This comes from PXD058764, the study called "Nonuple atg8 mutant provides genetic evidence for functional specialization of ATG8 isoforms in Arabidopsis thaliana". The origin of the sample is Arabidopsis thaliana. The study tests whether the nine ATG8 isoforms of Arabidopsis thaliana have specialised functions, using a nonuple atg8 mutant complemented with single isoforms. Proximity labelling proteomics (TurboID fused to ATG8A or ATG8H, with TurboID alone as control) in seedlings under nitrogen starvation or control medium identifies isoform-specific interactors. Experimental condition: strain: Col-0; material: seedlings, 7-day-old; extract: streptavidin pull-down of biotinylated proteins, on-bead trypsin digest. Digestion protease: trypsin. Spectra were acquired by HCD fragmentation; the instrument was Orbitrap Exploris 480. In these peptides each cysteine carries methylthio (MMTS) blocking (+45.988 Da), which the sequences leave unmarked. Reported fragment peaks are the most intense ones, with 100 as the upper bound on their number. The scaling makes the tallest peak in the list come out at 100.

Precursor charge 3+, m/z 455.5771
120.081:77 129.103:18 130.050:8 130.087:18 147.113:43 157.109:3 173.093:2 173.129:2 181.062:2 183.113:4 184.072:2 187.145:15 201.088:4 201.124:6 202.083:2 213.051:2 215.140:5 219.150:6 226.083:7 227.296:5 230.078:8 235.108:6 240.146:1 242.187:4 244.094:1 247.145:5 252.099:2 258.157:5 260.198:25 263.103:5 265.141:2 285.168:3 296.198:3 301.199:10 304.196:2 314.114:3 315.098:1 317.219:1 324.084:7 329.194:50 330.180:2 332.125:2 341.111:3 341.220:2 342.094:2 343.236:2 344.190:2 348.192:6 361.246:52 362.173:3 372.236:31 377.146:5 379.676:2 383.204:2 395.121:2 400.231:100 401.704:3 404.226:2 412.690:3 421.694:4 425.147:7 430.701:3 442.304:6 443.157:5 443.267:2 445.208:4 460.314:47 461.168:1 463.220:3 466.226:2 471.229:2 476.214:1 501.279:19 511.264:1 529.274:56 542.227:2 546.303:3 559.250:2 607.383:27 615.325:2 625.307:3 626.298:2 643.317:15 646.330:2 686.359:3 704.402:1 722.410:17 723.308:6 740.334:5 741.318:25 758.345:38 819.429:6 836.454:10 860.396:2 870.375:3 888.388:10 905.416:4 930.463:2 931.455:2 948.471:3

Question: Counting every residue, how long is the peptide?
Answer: 12 residues long.

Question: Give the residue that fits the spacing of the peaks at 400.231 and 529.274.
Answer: The residue matching the gap of 129.043 is glutamate (E), residue mass 129.043.

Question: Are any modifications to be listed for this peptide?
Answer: No, none.

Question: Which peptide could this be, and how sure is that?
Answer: RTAAENDFVTLK
Confidence in the match: 99%

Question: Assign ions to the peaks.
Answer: 120.081 F immonium | 129.103 y1-H2O | 130.087 y1-NH3 | 147.113 y1 | 173.093 TA internal | 173.129 VT-CO internal | 183.113 VT-H2O internal | 187.145 TL-CO internal | 201.088 AE internal | 201.124 VT internal | 202.083 ND-CO internal | 215.140 TL internal | 219.150 FV-CO internal | 226.083 EN-H2O internal | 230.078 ND internal | 235.108 DF-CO internal | 240.146 b2-H2O | 242.187 y2-H2O | 244.094 EN internal | 247.145 FV internal | 258.157 b2 | 260.198 y2 | 263.103 DF internal | 265.141 b5++ | 301.199 a3 | 304.196 y5++ | 329.194 b3 | 330.180 FVT-H2O internal | 343.236 y3-H2O | 348.192 FVT internal | 361.246 y3 | 362.173 DFV internal | 372.236 a4 | 377.146 NDF internal | 379.676 b7++ | 383.204 b4-NH3 | 400.231 b4 | 442.304 y4-H2O | 460.314 y4 | 463.220 DFVT internal | 476.214 NDFV internal | 501.279 a5 | 511.264 b5-H2O | 529.274 b5 | 607.383 y5 | 615.325 a6 | 625.307 b6-H2O | 643.317 b6 | 704.402 y6-H2O | 722.410 y6 | 740.334 b7-H2O | 741.318 b7-NH3 | 758.345 b7 | 819.429 y7-NH3 | 836.454 y7 | 888.388 b8-NH3 | 905.416 b8 | 948.471 y8-NH3

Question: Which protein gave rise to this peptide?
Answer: Keratin, type II cytoskeletal 2 epidermal (KRT2, P35908, Homo sapiens), residues 275 to 286.

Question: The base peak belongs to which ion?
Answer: That peak, m/z 400.231, is b4: the first 4 residues (RTAA), charge 1+.